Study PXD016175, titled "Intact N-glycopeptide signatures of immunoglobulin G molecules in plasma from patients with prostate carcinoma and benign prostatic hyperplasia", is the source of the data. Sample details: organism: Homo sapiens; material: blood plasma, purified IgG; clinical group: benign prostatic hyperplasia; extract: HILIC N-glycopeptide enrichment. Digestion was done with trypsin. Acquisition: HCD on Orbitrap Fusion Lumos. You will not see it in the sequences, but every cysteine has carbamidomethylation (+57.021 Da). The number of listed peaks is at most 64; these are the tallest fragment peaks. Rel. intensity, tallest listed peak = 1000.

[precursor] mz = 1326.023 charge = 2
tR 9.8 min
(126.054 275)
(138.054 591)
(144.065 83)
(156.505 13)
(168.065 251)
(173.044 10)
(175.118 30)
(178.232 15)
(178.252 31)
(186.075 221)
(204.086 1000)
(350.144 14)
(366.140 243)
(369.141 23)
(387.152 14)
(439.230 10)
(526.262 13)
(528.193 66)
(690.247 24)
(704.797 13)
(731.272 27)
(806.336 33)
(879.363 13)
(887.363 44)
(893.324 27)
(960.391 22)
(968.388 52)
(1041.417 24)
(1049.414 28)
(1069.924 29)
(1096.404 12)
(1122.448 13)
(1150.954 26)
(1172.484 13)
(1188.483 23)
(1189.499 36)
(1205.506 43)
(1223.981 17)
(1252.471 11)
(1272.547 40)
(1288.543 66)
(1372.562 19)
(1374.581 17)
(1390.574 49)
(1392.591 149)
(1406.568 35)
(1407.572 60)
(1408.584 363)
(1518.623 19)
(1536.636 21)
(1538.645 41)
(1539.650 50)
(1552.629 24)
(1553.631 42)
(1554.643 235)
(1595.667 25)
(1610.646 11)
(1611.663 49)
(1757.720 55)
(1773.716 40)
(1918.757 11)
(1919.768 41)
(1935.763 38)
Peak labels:
138.05 → HexNAc fragment oxonium
144.07 → HexNAc fragment oxonium
168.07 → HexNAc-2H2O oxonium
175.12 → y1
186.08 → HexNAc-H2O oxonium
204.09 → HexNAc oxonium
366.14 → HexHexNAc oxonium
369.14 → b3-H2O
387.15 → b3
439.23 → y3
526.26 → y4
528.19 → Hex2HexNAc oxonium
879.36 → Y3^2
960.39 → Y4^2
1041.42 → Y5^2
1189.50 → Y0
1392.59 → Y1
1595.67 → Y2
1757.72 → Y3
1919.77 → Y4
Peptide: EEQYNSTYR with an N-glycan of about 1461 Da, composition not settled, taking the precursor as the M+1 isotope peak, probability 0.90